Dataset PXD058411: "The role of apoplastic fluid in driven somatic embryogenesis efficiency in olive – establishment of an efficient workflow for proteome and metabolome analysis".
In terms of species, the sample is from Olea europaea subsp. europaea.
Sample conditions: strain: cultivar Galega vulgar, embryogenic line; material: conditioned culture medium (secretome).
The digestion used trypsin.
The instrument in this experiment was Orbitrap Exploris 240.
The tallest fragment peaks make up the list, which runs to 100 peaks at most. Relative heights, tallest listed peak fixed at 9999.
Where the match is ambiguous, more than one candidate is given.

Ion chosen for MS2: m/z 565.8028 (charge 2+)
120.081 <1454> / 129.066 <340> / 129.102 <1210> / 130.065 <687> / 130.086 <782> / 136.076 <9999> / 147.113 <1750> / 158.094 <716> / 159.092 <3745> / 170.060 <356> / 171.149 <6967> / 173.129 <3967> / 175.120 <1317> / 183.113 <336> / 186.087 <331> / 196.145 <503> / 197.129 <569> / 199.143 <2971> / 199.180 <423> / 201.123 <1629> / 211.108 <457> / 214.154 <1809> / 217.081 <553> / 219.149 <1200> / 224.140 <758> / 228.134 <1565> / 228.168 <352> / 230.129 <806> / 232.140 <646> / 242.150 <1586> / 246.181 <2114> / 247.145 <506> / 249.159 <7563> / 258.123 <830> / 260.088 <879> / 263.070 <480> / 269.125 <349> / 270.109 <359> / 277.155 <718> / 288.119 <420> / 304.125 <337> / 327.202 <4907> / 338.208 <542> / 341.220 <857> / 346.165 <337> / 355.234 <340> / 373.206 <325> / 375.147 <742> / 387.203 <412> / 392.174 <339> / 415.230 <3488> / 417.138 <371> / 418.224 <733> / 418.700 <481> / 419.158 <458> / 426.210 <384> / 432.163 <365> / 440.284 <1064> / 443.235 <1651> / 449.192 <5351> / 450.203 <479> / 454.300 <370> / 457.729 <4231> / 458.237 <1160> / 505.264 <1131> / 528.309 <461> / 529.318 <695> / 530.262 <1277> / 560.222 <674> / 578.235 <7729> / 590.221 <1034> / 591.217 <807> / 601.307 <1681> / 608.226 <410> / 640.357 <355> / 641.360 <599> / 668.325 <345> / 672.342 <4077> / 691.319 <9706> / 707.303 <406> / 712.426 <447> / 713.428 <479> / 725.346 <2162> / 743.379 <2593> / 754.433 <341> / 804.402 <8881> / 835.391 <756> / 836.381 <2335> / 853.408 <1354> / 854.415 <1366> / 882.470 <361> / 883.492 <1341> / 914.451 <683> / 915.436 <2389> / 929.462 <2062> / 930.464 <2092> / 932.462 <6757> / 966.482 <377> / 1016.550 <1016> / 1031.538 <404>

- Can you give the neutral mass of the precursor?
  Subtract 1.00728 from the m/z and multiply the result by 2: 1129.591 Da.

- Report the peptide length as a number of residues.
  It contains 10 residues.

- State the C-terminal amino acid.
  That is arginine (R).

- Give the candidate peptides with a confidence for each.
  1) VVQLIEGC[Carbamidomethyl]GR	0.99

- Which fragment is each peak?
  175.120 y1, 232.140 y2, 392.174 y3, 449.192 y4, 578.235 y5, 691.319 y6, 346.165 y6^2, 804.402 y7, 932.462 y8, 1031.538 y9, 199.143 b2, 327.202 b3, 440.284 b4, 158.094 y1-NH3, 375.147 y3-NH3, 432.163 y4-NH3, 560.222 y5-H2O, 914.451 y8-H2O, 915.436 y8-NH3, 457.729 y8-H2O^2, 171.149 a2, 214.154 internal-QL-CO, 228.134 internal-VQ, 242.150 internal-QL, 341.220 internal-VQL, 355.234 internal-QLI, 454.300 internal-VQLI